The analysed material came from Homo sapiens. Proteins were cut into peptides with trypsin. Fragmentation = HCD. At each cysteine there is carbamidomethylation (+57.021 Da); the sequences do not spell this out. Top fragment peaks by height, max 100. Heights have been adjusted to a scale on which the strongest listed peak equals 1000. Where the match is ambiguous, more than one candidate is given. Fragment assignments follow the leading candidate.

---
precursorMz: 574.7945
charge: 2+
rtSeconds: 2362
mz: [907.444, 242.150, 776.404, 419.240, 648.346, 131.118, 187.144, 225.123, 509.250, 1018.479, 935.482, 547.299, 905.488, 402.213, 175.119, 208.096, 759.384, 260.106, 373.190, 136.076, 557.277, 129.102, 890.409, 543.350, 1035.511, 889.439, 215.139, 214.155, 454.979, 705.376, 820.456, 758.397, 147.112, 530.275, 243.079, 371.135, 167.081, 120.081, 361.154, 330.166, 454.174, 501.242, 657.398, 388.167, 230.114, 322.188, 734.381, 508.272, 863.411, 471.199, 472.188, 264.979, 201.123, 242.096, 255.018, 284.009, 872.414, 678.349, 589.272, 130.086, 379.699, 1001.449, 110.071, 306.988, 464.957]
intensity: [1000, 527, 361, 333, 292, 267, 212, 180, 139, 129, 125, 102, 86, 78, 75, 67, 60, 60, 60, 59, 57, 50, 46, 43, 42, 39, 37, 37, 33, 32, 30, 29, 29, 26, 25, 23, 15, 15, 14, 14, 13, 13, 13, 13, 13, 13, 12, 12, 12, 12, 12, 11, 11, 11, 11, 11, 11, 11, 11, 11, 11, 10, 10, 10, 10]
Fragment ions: 175.119 (y1 +R); 322.188 (y2 +F); 419.240 (y3 +P); 547.299 (y4 +Q); 648.346 (y5 +T); 776.404 (y6 +Q); 907.444 (y7 +M); 1035.511 (y8 +Q); 242.150 (b2 +LQ); 373.190 (b3 +M); 402.213 (y3-17); 530.275 (y4-17); 758.397 (y6-18); 759.384 (y6-17); 379.699 (y6-18^2); 889.439 (y7-18); 1018.479 (y8-17); 509.250 (y8-18^2); 225.123 (b2-17); 214.155 (a2); 230.114 (internal QT); 260.106 (internal QM); 361.154 (internal MQT); 388.167 (internal QMQ); 120.081 (imm. F)
Proposed peptide: LQMQTQPFR, 0.99
Modifications: none
Elemental formula: C50H81N15O14S
Theoretical neutral mass: 1147.5808 Da
Precursor mass error: -5.5 ppm
Protein: Solute carrier family 25 member 48 (SLC25A48, Q6ZT89)
Protein positions: 131-139
Organism: Homo sapiens
Neutral mass: 1147.574 Da